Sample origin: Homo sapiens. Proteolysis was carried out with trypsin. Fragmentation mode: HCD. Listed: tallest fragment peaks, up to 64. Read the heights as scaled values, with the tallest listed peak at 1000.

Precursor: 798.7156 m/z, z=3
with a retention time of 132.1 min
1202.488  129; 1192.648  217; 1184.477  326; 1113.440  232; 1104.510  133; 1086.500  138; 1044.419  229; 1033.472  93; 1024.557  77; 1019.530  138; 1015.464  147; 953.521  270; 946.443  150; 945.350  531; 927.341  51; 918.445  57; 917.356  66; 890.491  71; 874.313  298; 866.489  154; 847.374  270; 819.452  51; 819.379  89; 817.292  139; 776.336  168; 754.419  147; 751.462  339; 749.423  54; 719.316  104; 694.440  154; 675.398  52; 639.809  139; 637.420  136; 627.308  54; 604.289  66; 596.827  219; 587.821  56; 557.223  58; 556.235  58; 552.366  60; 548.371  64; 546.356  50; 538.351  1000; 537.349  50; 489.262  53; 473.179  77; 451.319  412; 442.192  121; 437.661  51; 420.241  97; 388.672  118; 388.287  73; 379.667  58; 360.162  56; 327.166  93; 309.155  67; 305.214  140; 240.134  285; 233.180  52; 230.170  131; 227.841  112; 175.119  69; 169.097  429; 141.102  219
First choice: (+304.21)-DS(+79.97)DDGAVSAPAASDGGVSK(+304.21)
Assignment confidence: 99%
Mods: a TMTpro tag on the N-terminus, phosphorylation on S2 and a TMTpro tag on K19 | Chemical formula: C83[13C]14H159N22[15N]4O41P | Calculated monoisotopic mass: 2393.1245 Da | Intensity explained: 76% | Backbone bonds with an ion: 14 of 18 | Source protein: Target of EGR1 protein 1 (TOE1, Q96GM8) | Protein's organism: Homo sapiens | Observed mass: 2393.125 Da | Specificity: one end was not made by the enzyme | Residues whose order the peaks leave open: S2-D4, S8-A9, P10-A11
Fragment ions: 141.102 is int. AP-CO; 169.097 is int. AP; 240.134 is int. APA; 305.214 is intact tag; 327.166 is int. SAPA; 420.241 is b1; 442.192 is int. PAASD; 451.319 is y1; 489.262 is b2-H3PO4; 538.351 is y2; 587.821 is y10-H2O^2; 596.827 is y10^2; 604.289 is b3-H3PO4; 637.420 is y3; 694.440 is y4; 719.316 is b4-H3PO4; 751.462 is y5; 776.336 is b5-H3PO4; 817.292 is b4; 847.374 is b6-H3PO4; 866.489 is y6; 874.313 is b5; 917.356 is a6; 927.341 is b6-H2O; 945.350 is b6; 946.443 is b7-H3PO4; 953.521 is y7; 1024.557 is y8; 1033.472 is b8-H3PO4; 1044.419 is b7; 1104.510 is b9-H3PO4; 1113.440 is b8-H2O; 1184.477 is b9-H2O; 1192.648 is y10; 1202.488 is b9